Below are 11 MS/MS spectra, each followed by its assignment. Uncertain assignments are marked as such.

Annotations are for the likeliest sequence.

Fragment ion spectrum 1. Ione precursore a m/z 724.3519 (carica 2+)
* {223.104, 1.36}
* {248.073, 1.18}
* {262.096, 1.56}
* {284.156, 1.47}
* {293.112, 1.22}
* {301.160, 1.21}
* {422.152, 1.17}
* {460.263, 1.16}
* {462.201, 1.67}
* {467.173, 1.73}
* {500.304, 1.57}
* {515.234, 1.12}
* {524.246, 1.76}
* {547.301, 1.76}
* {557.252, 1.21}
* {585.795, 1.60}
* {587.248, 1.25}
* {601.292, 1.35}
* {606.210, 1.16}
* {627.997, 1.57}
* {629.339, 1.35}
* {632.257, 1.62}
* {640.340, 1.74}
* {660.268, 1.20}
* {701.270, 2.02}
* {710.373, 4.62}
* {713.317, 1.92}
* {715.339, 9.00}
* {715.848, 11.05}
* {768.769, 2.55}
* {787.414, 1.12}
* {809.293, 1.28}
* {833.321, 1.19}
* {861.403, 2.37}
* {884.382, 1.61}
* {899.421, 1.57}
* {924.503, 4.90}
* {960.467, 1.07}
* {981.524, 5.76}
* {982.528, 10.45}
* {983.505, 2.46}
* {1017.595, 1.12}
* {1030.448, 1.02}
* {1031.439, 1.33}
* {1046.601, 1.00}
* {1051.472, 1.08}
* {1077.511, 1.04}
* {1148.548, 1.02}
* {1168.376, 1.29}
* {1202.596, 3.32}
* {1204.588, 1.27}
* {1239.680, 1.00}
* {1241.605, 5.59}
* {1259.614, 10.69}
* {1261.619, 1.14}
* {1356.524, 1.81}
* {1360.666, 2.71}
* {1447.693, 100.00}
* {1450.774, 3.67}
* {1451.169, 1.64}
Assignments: 467.173 b4 | 547.301 y5 | 710.373 y6 | 715.339 precursor-H2O++ | 715.848 precursor-NH3++ | 884.382 b7-NH3 | 924.503 y7 | 981.524 y8 | 1030.448 b8 | 1241.605 y10-H2O | 1259.614 y10 | 1360.666 y11 | 1447.693 precursor
Best hit: STDYGK(+86.04)YEGLTK
ID confidence: 90%
Molecular formula: C64H98N14O24; Cleavages seen: 7 of 11

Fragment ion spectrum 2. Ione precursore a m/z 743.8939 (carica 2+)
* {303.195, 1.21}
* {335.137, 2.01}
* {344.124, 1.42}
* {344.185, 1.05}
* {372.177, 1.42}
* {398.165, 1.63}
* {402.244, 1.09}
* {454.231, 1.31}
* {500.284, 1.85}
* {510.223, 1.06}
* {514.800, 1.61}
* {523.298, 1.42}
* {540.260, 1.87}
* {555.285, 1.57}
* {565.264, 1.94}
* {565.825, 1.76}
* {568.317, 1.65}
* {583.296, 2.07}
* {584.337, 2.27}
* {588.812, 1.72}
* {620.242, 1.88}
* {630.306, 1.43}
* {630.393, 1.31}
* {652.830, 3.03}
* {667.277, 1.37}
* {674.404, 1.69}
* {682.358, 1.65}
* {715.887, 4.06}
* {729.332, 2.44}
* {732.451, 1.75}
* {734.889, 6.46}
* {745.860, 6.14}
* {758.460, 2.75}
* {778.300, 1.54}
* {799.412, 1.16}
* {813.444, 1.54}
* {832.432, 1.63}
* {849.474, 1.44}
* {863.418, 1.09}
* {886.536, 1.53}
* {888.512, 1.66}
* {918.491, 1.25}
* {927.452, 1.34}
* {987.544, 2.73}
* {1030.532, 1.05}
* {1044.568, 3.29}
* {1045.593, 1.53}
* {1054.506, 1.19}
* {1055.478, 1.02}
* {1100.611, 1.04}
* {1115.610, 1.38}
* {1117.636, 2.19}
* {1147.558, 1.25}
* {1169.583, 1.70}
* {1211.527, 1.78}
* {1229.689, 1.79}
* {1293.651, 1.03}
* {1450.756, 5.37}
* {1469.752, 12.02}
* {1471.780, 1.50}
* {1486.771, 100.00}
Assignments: 344.185 a3 | 372.177 b3 | 630.393 y4 | 729.332 b7 | 734.889 precursor-H2O++ | 758.460 y5 | 987.544 y7 | 1044.568 y8 | 1054.506 b9-NH3 | 1115.610 y9 | 1486.771 precursor
Best hit: EELAGTQQK(+86.04)LQR
ID confidence: 40%

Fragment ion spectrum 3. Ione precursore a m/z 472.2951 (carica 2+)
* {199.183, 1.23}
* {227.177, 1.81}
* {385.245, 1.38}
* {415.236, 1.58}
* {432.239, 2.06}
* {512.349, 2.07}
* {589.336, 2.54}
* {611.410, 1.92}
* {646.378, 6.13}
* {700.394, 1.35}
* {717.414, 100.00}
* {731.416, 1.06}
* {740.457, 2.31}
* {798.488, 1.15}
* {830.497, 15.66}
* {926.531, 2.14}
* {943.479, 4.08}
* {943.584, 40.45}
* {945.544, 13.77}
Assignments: 199.183 a2 | 227.177 b2 | 385.245 AK(+86.04)V internal | 432.239 y4 | 512.349 b4 | 611.410 b5 | 646.378 y5 | 700.394 y6-NH3 | 717.414 y6 | 740.457 b6 | 830.497 y7 | 943.584 precursor
Best hit: LIAK(+86.04)VEGK
ID confidence: 90%
Molecular formula: C43H78N10O13; Cleavages seen: 6 of 7

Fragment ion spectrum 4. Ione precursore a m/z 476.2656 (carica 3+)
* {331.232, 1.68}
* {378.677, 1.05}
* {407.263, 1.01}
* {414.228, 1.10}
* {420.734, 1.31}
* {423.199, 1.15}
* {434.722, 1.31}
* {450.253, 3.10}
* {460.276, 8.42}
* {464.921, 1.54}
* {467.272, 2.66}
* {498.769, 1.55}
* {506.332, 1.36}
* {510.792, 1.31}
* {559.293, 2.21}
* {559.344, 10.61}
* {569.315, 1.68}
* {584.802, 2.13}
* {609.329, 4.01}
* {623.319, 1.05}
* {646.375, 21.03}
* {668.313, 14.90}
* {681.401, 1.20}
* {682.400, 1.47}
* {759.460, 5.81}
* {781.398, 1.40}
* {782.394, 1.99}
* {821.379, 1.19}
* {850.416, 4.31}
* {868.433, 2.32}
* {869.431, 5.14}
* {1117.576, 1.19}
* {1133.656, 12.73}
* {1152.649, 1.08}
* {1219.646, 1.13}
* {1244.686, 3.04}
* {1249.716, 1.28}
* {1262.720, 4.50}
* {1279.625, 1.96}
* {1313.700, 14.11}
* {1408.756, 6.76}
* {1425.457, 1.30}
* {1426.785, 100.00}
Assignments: 331.232 y3 | 434.722 b7++ | 460.276 y4 | 559.344 y5 | 646.375 y6 | 668.313 b5 | 759.460 y7 | 781.398 b6 | 850.416 b7-H2O | 868.433 b7
Best hit: AHQLW(+31.99)LSVEALK
ID confidence: 90%
Molecular formula: C65H103N17O19; Cleavages seen: 5 of 11

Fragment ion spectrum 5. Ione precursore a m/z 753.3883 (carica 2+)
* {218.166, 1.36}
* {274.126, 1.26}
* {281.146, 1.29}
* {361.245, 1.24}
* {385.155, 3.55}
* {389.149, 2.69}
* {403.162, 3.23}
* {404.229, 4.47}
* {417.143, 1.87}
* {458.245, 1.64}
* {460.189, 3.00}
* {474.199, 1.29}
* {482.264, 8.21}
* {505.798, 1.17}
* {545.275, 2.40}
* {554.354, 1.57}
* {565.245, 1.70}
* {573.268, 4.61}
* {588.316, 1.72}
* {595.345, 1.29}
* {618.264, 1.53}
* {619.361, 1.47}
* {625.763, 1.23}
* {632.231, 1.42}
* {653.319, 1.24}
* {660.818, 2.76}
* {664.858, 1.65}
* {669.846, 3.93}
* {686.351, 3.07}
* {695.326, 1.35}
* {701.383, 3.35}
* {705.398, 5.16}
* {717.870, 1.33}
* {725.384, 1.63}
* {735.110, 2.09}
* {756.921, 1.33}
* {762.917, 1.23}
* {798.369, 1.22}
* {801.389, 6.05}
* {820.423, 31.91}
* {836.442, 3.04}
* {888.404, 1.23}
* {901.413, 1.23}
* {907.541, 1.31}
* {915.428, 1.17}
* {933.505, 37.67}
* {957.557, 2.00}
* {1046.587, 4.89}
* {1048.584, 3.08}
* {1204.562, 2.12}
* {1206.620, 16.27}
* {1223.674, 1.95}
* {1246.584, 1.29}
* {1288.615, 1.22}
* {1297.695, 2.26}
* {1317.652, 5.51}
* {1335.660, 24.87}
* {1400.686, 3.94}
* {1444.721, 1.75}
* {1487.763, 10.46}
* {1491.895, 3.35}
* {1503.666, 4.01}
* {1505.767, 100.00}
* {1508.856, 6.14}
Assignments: 385.155 EC(+57.02)L-H2O internal | 389.149 VEC(+57.02) internal | 403.162 EC(+57.02)L internal | 404.229 y3 | 458.245 y7-H2O++ | 460.189 b4 | 545.275 a5 | 573.268 b5 | 686.351 b6 | 705.398 y5 | 717.870 y11++ | 801.389 b7 | 820.423 y6 | 888.404 b8 | 933.505 y7 | 1046.587 y8 | 1206.620 y9 | 1288.615 b10 | 1317.652 y10-H2O | 1335.660 y10 | 1505.767 precursor
Best hit: AVEC(+57.02)LLDSK(+86.04)WAK
ID confidence: 90%
Molecular formula: C67H108N16O21S; Cleavages seen: 10 of 11

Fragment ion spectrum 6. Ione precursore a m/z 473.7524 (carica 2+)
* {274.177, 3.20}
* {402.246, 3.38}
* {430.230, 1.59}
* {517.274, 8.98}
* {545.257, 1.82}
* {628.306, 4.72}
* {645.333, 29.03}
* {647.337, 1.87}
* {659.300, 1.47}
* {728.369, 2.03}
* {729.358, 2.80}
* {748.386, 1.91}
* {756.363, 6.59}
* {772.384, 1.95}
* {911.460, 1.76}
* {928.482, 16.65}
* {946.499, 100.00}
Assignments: 274.177 a2 | 402.246 y3 | 430.230 b3 | 517.274 y4 | 545.257 b4 | 628.306 y5-NH3 | 645.333 y5 | 659.300 b5 | 728.369 y6-H2O | 729.358 y6-NH3 | 772.384 b6 | 946.499 precursor
Best hit: K(+72.02)TQDNIR
ID confidence: 75%

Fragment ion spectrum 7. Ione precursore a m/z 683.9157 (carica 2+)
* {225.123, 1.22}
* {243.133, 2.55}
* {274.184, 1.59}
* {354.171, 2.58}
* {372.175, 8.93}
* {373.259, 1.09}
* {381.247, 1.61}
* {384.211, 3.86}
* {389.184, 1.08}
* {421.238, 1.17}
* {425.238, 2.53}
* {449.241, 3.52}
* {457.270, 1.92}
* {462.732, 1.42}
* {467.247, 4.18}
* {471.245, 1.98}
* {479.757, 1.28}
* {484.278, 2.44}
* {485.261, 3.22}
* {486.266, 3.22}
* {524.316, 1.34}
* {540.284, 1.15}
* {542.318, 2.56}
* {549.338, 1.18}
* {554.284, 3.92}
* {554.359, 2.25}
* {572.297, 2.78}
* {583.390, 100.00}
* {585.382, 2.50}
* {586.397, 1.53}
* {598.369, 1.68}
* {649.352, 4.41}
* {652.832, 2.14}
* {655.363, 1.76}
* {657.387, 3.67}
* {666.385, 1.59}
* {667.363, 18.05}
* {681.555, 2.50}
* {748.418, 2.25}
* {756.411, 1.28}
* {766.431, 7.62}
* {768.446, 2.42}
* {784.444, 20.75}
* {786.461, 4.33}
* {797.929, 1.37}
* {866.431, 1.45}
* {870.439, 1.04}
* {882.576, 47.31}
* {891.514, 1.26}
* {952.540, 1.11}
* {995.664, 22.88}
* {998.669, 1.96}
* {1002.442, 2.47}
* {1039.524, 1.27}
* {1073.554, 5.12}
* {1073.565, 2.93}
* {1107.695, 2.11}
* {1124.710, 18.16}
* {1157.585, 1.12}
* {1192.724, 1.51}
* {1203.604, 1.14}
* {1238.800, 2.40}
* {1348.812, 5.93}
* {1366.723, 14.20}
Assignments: 225.123 b2-H2O | 243.133 b2 | 274.184 y2 | 354.171 b3-H2O | 372.175 b3 | 373.259 y3 | 384.211 b6-NH3++ | 467.247 b4-H2O | 485.261 b4 | 542.318 ELK(+72.02)V internal | 583.390 y5 | 667.363 b5-H2O | 766.431 b6-H2O | 784.444 b6 | 882.576 y7 | 995.664 y8 | 1107.695 y9-NH3 | 1124.710 y9 | 1192.724 b10
Best hit: ELELK(+72.02)VPLVVR
ID confidence: 90%
Molecular formula: C63H111N15O18; Cleavages seen: 7 of 10

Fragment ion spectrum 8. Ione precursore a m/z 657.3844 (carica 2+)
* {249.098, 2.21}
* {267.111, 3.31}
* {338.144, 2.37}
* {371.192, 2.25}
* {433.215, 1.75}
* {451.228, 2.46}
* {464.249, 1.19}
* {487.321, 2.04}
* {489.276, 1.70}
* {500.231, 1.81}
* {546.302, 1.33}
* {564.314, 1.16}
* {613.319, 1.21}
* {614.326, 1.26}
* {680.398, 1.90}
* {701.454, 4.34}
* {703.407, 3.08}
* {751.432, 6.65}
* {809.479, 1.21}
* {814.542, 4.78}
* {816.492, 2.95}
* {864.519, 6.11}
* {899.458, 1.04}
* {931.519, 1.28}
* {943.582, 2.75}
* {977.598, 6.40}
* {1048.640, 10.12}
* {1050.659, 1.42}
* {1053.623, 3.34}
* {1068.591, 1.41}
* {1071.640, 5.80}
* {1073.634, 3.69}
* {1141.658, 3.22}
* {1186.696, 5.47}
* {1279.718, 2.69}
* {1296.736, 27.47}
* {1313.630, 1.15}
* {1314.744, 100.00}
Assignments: 371.192 b3 | 487.321 y4 | 500.231 b4 | 613.319 b5 | 701.454 y5 | 814.542 y6 | 943.582 y7 | 1053.623 y8-H2O | 1068.591 b8 | 1071.640 y8
Best hit: LEQELK(+86.04)QIVK
ID confidence: 40%

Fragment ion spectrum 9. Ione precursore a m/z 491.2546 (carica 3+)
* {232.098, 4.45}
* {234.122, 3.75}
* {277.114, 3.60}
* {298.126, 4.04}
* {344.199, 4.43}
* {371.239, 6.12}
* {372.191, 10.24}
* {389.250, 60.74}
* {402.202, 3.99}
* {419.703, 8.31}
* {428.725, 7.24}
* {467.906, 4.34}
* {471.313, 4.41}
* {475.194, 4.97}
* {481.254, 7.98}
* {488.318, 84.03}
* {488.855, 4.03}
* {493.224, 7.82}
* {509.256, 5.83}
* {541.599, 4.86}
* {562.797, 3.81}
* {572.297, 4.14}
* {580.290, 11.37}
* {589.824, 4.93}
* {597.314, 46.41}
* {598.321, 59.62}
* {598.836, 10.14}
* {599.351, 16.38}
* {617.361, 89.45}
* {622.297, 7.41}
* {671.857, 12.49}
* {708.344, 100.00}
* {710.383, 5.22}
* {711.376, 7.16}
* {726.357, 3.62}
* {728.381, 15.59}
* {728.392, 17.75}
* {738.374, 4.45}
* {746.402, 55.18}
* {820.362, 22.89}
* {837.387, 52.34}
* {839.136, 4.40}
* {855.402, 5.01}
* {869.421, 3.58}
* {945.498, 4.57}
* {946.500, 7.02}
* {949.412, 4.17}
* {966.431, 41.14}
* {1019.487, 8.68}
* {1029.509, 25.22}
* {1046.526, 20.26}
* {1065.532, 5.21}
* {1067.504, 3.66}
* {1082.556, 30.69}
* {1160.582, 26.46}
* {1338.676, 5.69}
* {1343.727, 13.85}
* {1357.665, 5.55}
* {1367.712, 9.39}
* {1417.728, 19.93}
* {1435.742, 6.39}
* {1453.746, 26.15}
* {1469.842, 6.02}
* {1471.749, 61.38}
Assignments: 277.114 b2 | 371.239 y2-H2O | 372.191 b3-H2O | 389.250 y2 | 428.725 y6-H2O++ | 488.318 y3 | 580.290 b5-H2O | 598.321 y9++ | 599.351 y4-H2O | 617.361 y4 | 671.857 y10++ | 708.344 b6-H2O | 726.357 b6 | 728.392 y5-H2O | 746.402 y5 | 837.387 b7-H2O | 855.402 b7 | 945.498 y7 | 966.431 b8-H2O | 1065.532 y8-NH3 | 1082.556 y8 | 1471.749 precursor
Best hit: EFLHAQEEVK(+86.04)R
ID confidence: 90%
Molecular formula: C65H102N18O21; Cleavages seen: 8 of 10

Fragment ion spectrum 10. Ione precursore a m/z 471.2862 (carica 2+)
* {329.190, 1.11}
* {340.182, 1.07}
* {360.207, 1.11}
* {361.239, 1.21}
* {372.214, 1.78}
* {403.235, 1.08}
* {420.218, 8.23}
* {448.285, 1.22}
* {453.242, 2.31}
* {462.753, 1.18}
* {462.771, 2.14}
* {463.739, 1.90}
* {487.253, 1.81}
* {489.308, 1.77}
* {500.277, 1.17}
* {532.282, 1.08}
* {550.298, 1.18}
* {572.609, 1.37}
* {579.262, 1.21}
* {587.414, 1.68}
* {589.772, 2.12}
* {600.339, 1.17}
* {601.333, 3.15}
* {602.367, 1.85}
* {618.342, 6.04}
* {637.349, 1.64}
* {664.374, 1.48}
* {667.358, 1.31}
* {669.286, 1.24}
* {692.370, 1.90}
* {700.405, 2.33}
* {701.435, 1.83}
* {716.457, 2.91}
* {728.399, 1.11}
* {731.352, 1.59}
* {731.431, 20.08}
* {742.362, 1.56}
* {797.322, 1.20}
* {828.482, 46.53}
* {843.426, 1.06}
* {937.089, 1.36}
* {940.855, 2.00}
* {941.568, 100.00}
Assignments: 361.239 y2 | 462.771 precursor-NH3++ | 489.308 y3 | 600.339 y4-H2O | 618.342 y4 | 731.431 y5 | 828.482 y6 | 941.568 precursor
Best hit: LPLEQK(+86.04)K
ID confidence: 70%
Runners-up: LPLEQKK(+86.04) 15%

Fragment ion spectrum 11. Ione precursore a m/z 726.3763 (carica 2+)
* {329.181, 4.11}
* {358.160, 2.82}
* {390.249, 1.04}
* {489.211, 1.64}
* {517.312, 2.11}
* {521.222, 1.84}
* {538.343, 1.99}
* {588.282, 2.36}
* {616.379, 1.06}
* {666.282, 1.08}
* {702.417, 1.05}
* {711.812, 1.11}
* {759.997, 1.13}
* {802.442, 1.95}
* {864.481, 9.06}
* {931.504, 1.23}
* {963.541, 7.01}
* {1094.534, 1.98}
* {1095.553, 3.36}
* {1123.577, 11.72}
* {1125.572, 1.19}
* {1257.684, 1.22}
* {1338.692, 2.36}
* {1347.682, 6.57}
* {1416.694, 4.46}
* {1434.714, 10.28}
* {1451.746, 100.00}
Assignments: 329.181 b2 | 489.211 b3 | 538.343 y4 | 588.282 b4 | 864.481 y6 | 963.541 y7 | 1123.577 y8 | 1451.746 precursor
Best hit: NK(+86.04)C(+57.02)VYYHILR
ID confidence: 40%

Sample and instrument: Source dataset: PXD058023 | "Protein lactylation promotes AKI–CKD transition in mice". The analysed material came from Mus musculus. The protease used was trypsin. The mass spectrometer was timsTOF Pro. The software merged each recognised isotope cluster into one peak at charge 1.